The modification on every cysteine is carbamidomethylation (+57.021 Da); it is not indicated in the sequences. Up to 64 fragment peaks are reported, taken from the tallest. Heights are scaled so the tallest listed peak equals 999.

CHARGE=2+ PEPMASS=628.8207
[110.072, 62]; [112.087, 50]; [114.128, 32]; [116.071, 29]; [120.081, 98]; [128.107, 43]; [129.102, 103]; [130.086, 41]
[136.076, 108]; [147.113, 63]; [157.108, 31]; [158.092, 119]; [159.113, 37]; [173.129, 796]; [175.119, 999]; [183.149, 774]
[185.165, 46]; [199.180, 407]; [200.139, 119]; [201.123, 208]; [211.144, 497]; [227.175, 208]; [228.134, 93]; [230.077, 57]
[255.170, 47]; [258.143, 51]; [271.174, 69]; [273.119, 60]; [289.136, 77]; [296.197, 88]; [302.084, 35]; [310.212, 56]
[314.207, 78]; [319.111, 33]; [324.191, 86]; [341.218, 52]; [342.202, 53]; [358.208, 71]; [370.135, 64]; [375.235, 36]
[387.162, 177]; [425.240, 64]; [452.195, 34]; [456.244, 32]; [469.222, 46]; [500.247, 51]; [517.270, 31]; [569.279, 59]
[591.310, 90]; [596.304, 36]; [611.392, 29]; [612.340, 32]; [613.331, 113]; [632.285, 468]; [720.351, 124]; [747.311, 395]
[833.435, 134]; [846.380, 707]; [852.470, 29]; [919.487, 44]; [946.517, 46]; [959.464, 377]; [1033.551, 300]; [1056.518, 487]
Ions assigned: y1+ = 175.119, y3+ = 469.222, y4+ = 632.285, y5+ = 747.311, y6+ = 846.380, y7+ = 959.464, y8+ = 1056.518, b2+ = 201.123, y1-H2O+ = 157.108, y1-NH3+ = 158.092, y3-NH3+ = 452.195, a2+ = 173.129, int(PL-CO) = 183.149, int(PL) = 211.144, int(VPL) = 310.212, int(PLVD) = 425.240, imm. R-NH3 = 112.087, imm. Y = 136.076
Leading candidate: TVPLVDYYMR
Reliability: 99%
Competing matches: none found
Modified residues: none; Elemental formula: C58H89N13O16S; Error: -0.2 ppm; Matched intensity: 63%; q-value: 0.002; Precursor neutral mass: 1255.627 Da; Termini: one end was not made by the enzyme; Residues the ladder does not order: T1-V2, Y8-M9

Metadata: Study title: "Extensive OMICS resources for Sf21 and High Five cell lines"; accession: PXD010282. Species in the dataset: Spodoptera frugiperda and Trichoplusia ni. Enzyme used for proteolysis: trypsin. Fragments with a clear isotope pattern were recalculated as singly charged ions.